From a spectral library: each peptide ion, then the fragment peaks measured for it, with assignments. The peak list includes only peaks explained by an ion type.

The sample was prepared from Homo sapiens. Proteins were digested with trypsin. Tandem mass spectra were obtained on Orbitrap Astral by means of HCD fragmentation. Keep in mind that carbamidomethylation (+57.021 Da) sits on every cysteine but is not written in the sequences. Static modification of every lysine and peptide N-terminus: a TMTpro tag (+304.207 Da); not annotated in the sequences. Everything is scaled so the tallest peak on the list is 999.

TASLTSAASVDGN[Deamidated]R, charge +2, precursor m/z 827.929
112.087 40 immonium R-NH3
158.092 78 y1-NH3
175.118 489 y1
273.120 37 y2-NH3
329.159 25 y3-H2O
330.140 38 y3-NH3
347.167 999 y3
406.263 96 b1
445.168 87 y4-NH3
462.194 108 y4
477.297 80 b2
561.263 44 y5
564.331 143 b3
631.272 32 y6-NH3
648.291 27 y6
677.415 67 b4
719.330 34 y7
778.465 114 b5
790.365 43 y8
818.930 30 p-H2O(2+)
865.493 46 b6
877.399 42 y9
918.523 45 b7-H2O
936.529 56 b7
978.449 81 y10
1007.574 66 b8
1076.586 51 b9-H2O
1091.542 33 y11
1094.592 27 b9
1178.567 26 y12
1249.591 85 y13
1308.700 53 b11
1463.708 25 b13-NH3
How sure: 0.99